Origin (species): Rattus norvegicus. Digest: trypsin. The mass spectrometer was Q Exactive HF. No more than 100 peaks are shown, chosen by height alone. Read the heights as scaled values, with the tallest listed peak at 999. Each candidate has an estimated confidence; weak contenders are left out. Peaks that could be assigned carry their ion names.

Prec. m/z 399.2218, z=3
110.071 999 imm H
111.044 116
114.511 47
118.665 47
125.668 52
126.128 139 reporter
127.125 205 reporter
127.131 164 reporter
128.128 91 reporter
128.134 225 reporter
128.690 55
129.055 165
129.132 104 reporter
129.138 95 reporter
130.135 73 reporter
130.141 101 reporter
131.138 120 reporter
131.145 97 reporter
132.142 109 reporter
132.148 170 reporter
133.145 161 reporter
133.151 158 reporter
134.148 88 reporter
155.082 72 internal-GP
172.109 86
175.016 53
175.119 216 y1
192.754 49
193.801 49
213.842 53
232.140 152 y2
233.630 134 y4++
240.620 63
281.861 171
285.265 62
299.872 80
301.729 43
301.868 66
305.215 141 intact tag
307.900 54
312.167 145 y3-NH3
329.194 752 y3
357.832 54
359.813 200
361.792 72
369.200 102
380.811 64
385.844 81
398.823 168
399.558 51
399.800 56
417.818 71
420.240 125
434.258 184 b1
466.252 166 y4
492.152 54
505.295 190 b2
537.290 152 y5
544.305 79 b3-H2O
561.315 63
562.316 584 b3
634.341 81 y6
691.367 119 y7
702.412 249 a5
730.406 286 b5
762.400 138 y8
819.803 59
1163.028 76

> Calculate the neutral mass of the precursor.
1194.644 Da. Working: subtract the proton mass 1.00728 from the m/z, then multiply by 3.

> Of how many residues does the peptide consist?
The peptide has 9 residues.

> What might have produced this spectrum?
#1 [TMTpro]-EAGPAHPGR	secure